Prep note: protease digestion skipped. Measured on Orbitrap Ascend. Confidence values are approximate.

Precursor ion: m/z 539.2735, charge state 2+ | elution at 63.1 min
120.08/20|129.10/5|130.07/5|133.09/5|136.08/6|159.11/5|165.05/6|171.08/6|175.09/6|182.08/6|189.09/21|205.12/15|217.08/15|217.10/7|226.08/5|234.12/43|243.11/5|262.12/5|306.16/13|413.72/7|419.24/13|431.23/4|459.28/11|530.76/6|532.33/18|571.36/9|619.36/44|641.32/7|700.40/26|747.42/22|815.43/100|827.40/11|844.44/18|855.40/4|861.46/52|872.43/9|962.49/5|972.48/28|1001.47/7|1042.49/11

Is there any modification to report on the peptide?
No modifications to list.

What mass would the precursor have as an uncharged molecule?
Subtract 1.00728 from the m/z and multiply the result by 2: 1076.532 Da.

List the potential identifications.
SENQSLLRM - 99%

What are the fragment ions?
| m/z | ion |
|---|---|
| 306.16 | y2+ |
| 419.24 | y3+ |
| 532.33 | y4+ |
| 619.36 | y5+ |
| 747.42 | y6+ |
| 861.46 | y7+ |
| 431.23 | y7++ |
| 217.08 | b2+ |
| 844.44 | y7-NH3+ |
| 189.09 | a2+ |
| 530.76 | p-NH3++ |
| 243.11 | internal NQ |